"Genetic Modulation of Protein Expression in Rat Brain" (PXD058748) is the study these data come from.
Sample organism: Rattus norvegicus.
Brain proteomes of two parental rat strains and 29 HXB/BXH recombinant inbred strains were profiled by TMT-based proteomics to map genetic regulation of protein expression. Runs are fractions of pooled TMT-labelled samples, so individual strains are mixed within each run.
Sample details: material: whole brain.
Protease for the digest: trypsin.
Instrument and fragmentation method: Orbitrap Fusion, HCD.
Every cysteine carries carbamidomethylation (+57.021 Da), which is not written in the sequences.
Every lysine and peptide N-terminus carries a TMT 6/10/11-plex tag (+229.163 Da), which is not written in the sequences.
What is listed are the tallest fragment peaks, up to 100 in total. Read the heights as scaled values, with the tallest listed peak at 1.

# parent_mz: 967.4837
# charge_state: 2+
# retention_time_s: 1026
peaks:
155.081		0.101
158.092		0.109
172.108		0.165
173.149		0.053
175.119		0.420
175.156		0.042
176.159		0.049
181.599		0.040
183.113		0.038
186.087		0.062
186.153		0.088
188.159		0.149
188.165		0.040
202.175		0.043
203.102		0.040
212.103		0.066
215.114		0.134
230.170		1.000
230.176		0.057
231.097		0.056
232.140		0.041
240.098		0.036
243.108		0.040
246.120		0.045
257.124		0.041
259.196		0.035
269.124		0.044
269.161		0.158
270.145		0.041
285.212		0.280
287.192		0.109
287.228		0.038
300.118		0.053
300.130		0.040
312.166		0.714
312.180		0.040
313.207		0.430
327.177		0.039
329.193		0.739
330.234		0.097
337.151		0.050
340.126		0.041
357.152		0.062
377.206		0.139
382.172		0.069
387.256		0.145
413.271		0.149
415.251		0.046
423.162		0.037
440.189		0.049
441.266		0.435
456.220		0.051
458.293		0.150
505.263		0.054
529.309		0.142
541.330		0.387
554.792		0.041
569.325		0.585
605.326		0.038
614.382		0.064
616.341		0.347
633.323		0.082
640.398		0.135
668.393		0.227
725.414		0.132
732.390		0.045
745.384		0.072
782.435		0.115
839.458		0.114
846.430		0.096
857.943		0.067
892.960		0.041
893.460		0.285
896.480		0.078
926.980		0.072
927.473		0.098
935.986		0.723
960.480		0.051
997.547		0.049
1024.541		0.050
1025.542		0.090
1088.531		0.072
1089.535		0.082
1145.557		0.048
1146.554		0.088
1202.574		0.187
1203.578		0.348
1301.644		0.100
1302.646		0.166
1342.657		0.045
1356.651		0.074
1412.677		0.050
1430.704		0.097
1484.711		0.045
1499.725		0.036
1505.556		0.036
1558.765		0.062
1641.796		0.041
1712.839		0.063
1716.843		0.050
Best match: M[+15.9949]QQVGGGGQTESSLPGR
Confidence in the match: 0.99
Other possibilities: none
Modified residues: oxidation on M1
Theoretical neutral mass: 1932.9526 Da
Error: +0.1 ppm
Order not shown by the fragments: S13-L14
Ions assigned: {"158.092": "y1-NH3", "175.119": "y1", "215.114": "y2-NH3", "230.170": "intact tag", "232.140": "y2", "243.108": "GGQ internal", "300.130": "GGGQ internal", "312.166": "y3-NH3", "329.193": "y3", "377.206": "b1", "441.266": "b2-CH4SO", "505.263": "b2", "529.309": "y5", "569.325": "b3-CH4SO", "605.326": "a3", "616.341": "y6", "633.323": "b3", "668.393": "b4-CH4SO", "725.414": "b5-CH4SO", "732.390": "b4", "745.384": "y7", "782.435": "b6-CH4SO", "839.458": "b7-CH4SO", "846.430": "b6", "896.480": "b8-CH4SO", "960.480": "b8", "1024.541": "b9-CH4SO", "1088.531": "b9", "1089.535": "b9 iso1", "1145.557": "y12", "1202.574": "y13", "1301.644": "y14", "1412.677": "y15-NH3"}